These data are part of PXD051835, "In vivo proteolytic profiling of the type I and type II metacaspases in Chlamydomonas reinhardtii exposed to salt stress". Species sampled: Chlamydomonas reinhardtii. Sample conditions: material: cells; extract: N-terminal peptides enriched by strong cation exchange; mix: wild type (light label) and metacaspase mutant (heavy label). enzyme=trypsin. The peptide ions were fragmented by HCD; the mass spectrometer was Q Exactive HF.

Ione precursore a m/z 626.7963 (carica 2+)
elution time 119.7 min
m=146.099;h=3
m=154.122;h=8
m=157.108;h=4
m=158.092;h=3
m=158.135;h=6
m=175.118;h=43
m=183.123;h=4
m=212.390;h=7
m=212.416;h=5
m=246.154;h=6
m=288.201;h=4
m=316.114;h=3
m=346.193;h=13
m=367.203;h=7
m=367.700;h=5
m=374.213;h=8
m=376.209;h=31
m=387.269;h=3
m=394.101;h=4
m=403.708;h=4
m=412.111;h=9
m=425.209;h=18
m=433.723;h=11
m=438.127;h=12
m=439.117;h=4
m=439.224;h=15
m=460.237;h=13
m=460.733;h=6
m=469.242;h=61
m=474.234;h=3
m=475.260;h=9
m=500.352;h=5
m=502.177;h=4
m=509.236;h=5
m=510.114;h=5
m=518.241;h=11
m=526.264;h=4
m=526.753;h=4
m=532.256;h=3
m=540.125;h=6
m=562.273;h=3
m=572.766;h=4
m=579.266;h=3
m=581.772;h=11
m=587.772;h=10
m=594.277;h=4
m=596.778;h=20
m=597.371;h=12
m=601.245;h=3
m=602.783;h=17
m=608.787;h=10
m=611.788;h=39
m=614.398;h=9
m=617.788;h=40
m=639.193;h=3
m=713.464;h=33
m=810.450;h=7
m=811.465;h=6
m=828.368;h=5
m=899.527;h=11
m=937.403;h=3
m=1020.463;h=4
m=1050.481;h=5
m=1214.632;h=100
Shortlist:
1) S[+79.9663]ADADVNLVIR: good
Elemental formula: C49H86N15O21P
Monoisotopic mass: 1251.5860 Da
Mass error: -6.4 ppm
Intensity explained: 25%
Bond coverage: 7 of 10
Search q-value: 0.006
Protein: Elongation factor 3 (CHLRE_04g222700v5, A8ISZ1)
Location: 2-12
Order taken from the database: S1-D3, A4-D5
Assigned peaks: 157.11 y1-H2O, 158.09 y1-NH3, 175.12 y1, 288.20 y2, 387.27 y3, 500.35 y4, 540.13 b5, 597.37 y5-NH3, 614.40 y5, 617.79 parent-H2O^2, 639.19 b6, 713.46 y6, 811.47 y7-NH3, 899.53 y8